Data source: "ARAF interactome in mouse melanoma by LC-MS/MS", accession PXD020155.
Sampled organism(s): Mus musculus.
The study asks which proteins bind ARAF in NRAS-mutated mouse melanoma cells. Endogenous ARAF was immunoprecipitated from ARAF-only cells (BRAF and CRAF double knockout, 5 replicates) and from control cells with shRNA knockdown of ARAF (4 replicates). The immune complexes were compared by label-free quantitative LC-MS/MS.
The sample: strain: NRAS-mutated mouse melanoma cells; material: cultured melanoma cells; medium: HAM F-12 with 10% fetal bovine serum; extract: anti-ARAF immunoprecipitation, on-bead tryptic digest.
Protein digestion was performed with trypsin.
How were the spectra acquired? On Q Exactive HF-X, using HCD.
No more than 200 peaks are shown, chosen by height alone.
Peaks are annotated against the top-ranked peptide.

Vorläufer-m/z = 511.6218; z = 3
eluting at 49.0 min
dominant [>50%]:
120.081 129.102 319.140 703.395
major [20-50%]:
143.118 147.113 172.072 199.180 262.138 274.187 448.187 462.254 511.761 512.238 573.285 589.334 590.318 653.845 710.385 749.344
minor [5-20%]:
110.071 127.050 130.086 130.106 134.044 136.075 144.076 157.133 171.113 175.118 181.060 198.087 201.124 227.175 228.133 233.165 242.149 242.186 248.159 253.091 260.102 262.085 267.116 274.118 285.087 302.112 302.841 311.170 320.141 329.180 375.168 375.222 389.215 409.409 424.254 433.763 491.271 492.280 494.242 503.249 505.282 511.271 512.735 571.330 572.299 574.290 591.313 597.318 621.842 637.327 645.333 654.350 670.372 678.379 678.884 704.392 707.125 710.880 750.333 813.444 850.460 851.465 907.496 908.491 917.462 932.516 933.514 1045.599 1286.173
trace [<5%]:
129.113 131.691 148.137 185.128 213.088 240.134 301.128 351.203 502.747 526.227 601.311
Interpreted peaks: 120.08 (Imm-F), 129.10 (y1-18), 130.09 (y1-17), 130.11 (y1-18 isotope), 147.11 (y1), 199.18 (a2), 227.18 (b2), 248.16 (y2), 375.17 (int LNM(+15.99)), 424.25 (b4-64), 492.28 (y4), 571.33 (y5-18), 572.30 (y5-17), 589.33 (y5), 621.84 (y11-64(2+)), 645.33 (y11-17(2+)), 653.85 (y11(2+)), 654.35 (y11(2+) isotope), 710.39 (y12(2+)), 813.44 (b7-17), 932.52 (y8), 933.51 (y8 isotope), 1045.60 (y9)
First choice: ILNM(+15.99)LTKNPPFTK (99%)
Chemical formula: C70H117N17O19S
Calculated mass: 1531.8432 Da
Precursor mass error: +0.2 ppm
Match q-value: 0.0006
Protein: Transcription initiation factor TFIID subunit 2 (Taf2, Q8C176)
Protein's organism: Mus musculus